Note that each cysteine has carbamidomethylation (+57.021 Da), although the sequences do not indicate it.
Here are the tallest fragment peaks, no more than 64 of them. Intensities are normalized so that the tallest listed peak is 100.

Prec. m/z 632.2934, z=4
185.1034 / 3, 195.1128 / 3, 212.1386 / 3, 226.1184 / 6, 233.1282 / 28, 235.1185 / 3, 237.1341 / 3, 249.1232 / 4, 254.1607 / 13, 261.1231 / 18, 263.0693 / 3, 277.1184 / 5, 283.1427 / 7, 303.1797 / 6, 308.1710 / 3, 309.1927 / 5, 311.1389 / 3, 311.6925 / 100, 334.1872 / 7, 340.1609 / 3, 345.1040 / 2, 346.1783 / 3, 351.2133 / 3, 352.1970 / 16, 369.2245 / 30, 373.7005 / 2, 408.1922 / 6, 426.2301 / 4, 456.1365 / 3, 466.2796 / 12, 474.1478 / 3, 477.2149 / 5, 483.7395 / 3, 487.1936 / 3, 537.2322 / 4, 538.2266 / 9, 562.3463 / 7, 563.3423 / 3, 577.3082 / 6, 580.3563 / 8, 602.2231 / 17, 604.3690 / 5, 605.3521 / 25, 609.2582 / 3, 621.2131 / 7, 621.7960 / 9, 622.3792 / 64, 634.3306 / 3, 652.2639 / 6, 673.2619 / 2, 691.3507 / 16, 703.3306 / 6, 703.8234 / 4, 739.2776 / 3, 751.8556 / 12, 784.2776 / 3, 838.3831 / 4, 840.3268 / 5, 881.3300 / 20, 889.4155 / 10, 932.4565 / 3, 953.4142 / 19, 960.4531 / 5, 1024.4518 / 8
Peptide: ITHPQGGM[Oxidation]DAPYFEDNDPRPPR
Probability correct: 99%
Modified residues: oxidation on M8
Chemical formula: C109H160N32O36S
Precursor mass error: +2.0 ppm
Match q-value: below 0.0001
Precursor neutral mass: 2525.144 Da
Residues whose order the peaks leave open: I1-H3, P4-Q5, F13-E14, N16-D17, P18-R19, P20-R22
Identified fragments:
195.1128	int PP
226.1184	int PQ
233.1282	int PY-CO
235.1185	int HP
249.1232	int FE-CO
254.1607	y2-H2O
261.1231	int PY
263.0693	int M[Oxidation]D
277.1184	int FE
283.1427	int PQG
303.1797	y5-NH3^2+
311.1389	int YF
311.6925	y5^2+
334.1872	b3-H2O
340.1609	int PQGG
345.1040	int DND
346.1783	b7^2+
351.2133	y3-H2O
352.1970	b3
369.2245	y3
408.1922	int PYF
426.2301	y7^2+
474.1478	int EDND
477.2149	b9^2+
483.7395	y8^2+
487.1936	int PQGGM[Oxidation]
537.2322	int PYFE
577.3082	b5
602.2231	int PQGGM[Oxidation]D
605.3521	y5-NH3
621.7960	y10^2+
622.3792	y5
634.3306	b6
652.2639	int PYFED
691.3507	b7
703.3306	y11^2+
751.8556	y12^2+
838.3831	b8
889.4155	b9-CH4SO
953.4142	b9
960.4531	b10-CH4SO
1024.4518	b10

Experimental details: organism=Leishmania mexicana MHOM/GT/2001/U1103. The study asks how loss of the axonemal protein CFAP44 changes the protein composition of the Leishmania mexicana flagellar axoneme. Flagellar skeletons were purified from CFAP44 knockout promastigotes and the parental Cas9 T7 line and compared by label-free quantitative proteomics. Recorded for this sample: strain: MHOM/GT/2001/U1103 Cas9 T7; material: flagellar skeletons (axonemes) of promastigotes; genotype: parental (Cas9 T7); extract: detergent- and salt-insoluble flagellar skeleton fraction. Digestion protease: trypsin. Data were collected with HCD fragmentation on Q Exactive.